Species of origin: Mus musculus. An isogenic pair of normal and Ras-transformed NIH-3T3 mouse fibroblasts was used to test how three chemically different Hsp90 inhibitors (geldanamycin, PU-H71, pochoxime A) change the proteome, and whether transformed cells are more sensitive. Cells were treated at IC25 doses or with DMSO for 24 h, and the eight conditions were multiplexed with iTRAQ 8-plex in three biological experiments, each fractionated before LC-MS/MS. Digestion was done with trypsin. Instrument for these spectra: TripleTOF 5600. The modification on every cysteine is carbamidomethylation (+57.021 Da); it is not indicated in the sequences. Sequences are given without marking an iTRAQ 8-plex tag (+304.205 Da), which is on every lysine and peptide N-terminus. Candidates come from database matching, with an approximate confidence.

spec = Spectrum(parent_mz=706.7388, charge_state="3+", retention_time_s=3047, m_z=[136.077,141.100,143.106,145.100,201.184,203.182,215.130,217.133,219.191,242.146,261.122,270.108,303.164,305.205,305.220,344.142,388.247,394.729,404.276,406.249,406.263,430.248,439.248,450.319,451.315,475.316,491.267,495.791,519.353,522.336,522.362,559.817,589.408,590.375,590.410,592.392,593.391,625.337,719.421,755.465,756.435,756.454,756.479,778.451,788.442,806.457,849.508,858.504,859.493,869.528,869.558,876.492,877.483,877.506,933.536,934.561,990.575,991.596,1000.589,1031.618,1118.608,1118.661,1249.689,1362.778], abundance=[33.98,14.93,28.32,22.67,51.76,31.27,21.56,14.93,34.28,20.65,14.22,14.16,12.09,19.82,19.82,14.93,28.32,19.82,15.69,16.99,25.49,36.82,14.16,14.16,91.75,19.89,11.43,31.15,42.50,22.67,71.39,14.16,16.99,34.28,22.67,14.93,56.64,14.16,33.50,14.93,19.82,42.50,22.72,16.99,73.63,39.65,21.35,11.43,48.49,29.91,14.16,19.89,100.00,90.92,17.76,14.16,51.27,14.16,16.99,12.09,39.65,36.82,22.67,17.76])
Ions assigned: 451.315 [y1], 522.362 [y2], 593.391 [y3], 756.454 [y4], 869.528 [y5], 1000.589 [y6], 406.263 [b1], 519.353 [b2], 590.375 [b3], 719.421 [b4], 806.457 [b5], 877.483 [b6], 990.575 [b7], 1249.689 [b9], 1362.778 [b10], 788.442 [b5-18], 859.493 [b6-18], 136.077 [imm(Y)]
Rank 1: TLAESALQMLYAAK
Certainty: 99%
Modifications: only the fixed ones
Share of listed intensity explained: 45%
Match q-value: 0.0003
Protein match: Talin-2 (Tln2, Q71LX4)
Position in protein: 1770-1783
Species: Mus musculus
Neutral mass: 2117.195 Da